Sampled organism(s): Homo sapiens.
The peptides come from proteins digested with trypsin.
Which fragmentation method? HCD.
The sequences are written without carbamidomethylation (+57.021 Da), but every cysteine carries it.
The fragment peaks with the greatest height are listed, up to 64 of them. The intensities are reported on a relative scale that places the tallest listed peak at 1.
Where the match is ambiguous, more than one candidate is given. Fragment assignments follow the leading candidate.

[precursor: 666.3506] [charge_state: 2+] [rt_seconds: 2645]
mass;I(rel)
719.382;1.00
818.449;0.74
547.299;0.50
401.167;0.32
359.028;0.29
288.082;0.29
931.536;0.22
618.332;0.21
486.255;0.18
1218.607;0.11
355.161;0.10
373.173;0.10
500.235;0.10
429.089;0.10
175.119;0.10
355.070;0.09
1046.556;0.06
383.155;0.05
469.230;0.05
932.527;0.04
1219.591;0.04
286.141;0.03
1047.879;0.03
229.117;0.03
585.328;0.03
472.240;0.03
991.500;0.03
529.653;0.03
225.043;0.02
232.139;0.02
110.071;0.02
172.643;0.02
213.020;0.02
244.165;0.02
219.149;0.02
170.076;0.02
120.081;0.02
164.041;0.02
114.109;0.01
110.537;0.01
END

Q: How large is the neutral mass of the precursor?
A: 1330.687 Da, i.e. (m/z − 1.00728) × 2.

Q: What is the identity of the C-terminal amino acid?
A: It is arginine (R).

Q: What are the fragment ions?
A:
175.119  y1
232.139  y2
547.299  y5
618.332  y6
719.382  y7
818.449  y8
931.536  y9
1046.556  y10
1218.607  y12
229.117  b2
286.141  b3
401.167  b4
383.155  b4-H2O
373.173  a4
288.082  int N[Deamidated]GD
120.081  Imm-F

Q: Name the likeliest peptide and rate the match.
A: LN[Deamidated]GDIVTAPAFGR
Confidence: very strong
Alternative assignments: n/a

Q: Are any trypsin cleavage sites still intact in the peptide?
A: The peptide contains none.

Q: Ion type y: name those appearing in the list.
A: y1, y2, y5, y6, y7, y8, y9, y10 and y12.

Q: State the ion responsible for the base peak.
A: m/z 719.382 is assigned as y7, that is, the last 7 residues (TAPAFGR), charge 1+.